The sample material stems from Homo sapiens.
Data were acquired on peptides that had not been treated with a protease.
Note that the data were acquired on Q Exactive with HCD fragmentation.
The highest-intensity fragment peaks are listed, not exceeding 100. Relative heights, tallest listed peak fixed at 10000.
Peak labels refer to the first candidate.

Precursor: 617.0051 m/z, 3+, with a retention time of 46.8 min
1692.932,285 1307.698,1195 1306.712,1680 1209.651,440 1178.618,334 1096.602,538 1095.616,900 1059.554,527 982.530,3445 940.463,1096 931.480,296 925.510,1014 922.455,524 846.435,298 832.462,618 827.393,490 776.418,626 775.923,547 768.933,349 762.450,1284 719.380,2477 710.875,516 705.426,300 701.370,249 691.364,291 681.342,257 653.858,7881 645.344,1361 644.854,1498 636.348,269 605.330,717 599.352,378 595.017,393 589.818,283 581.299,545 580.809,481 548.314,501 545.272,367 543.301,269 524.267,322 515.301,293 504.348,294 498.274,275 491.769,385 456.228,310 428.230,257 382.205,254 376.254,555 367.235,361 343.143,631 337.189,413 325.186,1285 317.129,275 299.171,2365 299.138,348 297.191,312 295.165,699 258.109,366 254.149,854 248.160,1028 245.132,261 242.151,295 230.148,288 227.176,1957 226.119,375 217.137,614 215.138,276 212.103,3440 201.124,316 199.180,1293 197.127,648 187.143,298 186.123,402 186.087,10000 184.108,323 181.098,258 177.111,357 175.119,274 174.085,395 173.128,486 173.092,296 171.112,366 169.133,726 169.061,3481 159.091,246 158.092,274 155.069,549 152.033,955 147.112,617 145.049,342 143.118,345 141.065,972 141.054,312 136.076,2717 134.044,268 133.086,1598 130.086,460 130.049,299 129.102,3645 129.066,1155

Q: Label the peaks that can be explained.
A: 147.112 y1+ +K; 248.160 y2+ +T; 376.254 y3+ +K; 504.348 y4+ +K; 705.426 y6+ +SN; 762.450 y7+ +G; 925.510 y8+ +Y; 982.530 y9+ +G; 491.769 y9++; 1095.616 y10+ +I; 548.314 y10++; 1209.651 y11+ +N; 605.330 y11++; 1306.712 y12+ +P; 653.858 y12++; 719.380 y13++ +M; 775.923 y14++ +L; 832.462 y15++ +I; 186.087 b2+ +GQ; 299.171 b3+ +I; 543.301 b5+ +LM; 129.102 y1-H2O+; 130.086 y1-NH3+; 230.148 y2-H2O+; 644.854 y12-H2O++; 645.344 y12-NH3++; 710.875 y13-NH3++; 169.061 b2-NH3+; 158.092 a2+; 515.301 a5+; 143.118 internal IG-CO; 171.112 internal IG; 184.108 internal PN-CO; 199.180 internal IL-CO; 212.103 internal PN; 217.137 internal LM-CO; 227.176 internal IL; 242.151 internal QI; 245.132 internal LM; 325.186 internal PNI; 343.143 internal MPN; 456.228 internal LMPN; 545.272 internal PNIGY; 136.076 immonium Y; 776.418 y14++ iso1

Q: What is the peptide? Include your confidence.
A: GQILMPNIGYGSNKKTK
How sure: 0.99

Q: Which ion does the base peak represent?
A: m/z 186.087 represents b2+, namely the first 2 residues (GQ), charge 1+.

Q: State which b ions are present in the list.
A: b2, b3 and b5.